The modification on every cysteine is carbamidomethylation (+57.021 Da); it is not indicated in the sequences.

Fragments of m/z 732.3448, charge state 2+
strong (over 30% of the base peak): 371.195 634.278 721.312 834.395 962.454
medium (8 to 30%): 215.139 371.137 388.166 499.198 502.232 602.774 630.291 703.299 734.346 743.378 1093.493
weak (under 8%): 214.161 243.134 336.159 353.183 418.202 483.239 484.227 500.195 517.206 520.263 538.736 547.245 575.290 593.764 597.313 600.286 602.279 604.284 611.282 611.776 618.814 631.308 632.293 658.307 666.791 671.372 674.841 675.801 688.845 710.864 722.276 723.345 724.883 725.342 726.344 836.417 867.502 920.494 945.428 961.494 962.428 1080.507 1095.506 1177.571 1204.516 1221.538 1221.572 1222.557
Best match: IEQMQLSSENER
Chance of being right: 99%
Modified residues: none
Theoretical neutral mass: 1462.6722 Da
Precursor mass error: +1.9 ppm
Bonds covered: 9 of 11
Residues the ladder does not order: N10-R12
Interpreted peaks: 721.312 (y6) | 834.395 (y7) | 962.454 (y8) | 371.195 (b3) | 634.278 (y5) | 1093.493 (y9) | 743.378 (b6) | 602.774 (y10-NH3++) | 630.291 (b5) | 502.232 (b4) | 388.166 (internal QMQ) | 215.139 (a2) | 703.299 (y6-H2O) | 602.279 (y10-H2O++) | 945.428 (y8-NH3) | 611.282 (y10++) | 517.206 (internal EQMQ) | 418.202 (y3) | 726.344 (b6-NH3) | 547.245 (y4) | 484.227 (b4-H2O) | 675.801 (y11++) | 243.134 (b2) | 723.345 (precursor-H2O++) | 666.791 (y11-H2O++) | 1221.538 (y10) | 353.183 (b3-H2O) | 538.736 (y9-NH3++) | 1204.516 (y10-NH3)

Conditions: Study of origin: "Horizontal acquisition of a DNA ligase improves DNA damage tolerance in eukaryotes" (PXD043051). The sample comes from Adineta vaga. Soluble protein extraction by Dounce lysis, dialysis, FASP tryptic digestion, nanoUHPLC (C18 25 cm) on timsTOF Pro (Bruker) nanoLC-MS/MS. Sample details: material: whole animal soluble protein extract. The digest was prepared with trypsin. Acquisition instrument: timsTOF Pro.